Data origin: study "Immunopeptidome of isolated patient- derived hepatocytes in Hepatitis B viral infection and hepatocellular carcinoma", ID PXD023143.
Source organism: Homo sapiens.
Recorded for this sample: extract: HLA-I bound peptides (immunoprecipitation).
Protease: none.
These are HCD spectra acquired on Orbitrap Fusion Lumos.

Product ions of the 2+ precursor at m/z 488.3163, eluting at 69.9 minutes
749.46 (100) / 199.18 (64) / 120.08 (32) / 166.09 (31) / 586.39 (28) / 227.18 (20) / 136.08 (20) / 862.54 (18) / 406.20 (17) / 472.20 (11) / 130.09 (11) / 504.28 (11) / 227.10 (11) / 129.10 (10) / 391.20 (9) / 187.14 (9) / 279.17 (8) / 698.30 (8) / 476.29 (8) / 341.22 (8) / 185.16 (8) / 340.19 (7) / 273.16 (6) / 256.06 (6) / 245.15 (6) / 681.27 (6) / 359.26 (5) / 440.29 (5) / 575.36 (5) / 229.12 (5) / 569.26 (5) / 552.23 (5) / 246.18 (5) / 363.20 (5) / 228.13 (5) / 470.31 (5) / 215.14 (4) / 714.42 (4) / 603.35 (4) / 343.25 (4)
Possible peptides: {"LLYGGLLVK": 0.99}
Molecular formula: C48H82N10O11; Theoretical neutral mass: 974.6165 Da; Precursor error: +1.6 ppm; Bonds covered: 6 of 8; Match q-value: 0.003; Protein match: NFX1-type zinc finger-containing protein 1 (ZNFX1, Q9P2E3); Location: 1422-1430; Order taken from the database: V8-K9
Fragment ions: 129.10 y1-H2O | 130.09 y1-NH3 | 136.08 imm. Y | 199.18 a2 | 227.18 b2 | 228.13 GGL internal | 246.18 y2 | 341.22 GGLL internal | 359.26 y3 | 391.20 LYGG internal | 476.29 a5 | 504.28 b5 | 586.39 y6 | 749.46 y7 | 862.54 y8